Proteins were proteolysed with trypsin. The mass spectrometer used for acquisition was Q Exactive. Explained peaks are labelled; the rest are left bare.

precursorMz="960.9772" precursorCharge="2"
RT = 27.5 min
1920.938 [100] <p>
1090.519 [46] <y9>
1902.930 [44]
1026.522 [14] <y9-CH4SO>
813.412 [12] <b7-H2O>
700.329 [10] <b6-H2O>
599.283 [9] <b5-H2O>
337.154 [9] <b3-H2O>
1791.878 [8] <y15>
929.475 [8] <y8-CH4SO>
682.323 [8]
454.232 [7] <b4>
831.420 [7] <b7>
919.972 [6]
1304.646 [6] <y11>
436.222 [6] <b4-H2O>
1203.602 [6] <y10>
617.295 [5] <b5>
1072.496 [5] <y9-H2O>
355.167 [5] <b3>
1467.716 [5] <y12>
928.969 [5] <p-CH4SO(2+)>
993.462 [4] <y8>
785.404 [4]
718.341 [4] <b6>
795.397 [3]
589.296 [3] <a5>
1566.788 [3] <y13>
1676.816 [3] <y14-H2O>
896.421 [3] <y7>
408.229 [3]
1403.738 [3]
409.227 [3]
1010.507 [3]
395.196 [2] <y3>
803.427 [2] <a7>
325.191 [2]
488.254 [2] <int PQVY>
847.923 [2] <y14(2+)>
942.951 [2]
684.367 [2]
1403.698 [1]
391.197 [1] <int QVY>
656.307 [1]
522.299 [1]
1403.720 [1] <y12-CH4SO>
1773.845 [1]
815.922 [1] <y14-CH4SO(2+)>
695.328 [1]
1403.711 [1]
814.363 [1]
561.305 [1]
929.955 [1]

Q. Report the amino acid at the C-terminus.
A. Residue: lysine (K).

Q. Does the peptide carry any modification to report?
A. Yes. Modification entry: oxidation on M14.

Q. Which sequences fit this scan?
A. EPQVYTLPPSREEM[Oxidation]TK
Confidence: 99%
Competing matches: none

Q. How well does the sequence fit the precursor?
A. Calc. m/z 960.9722, error +5.2 ppm.

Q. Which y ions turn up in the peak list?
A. y3, y7, y8, y9, y10, y11, y12, y13, y14 and y15.

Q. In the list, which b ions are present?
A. b3, b4, b5, b6 and b7.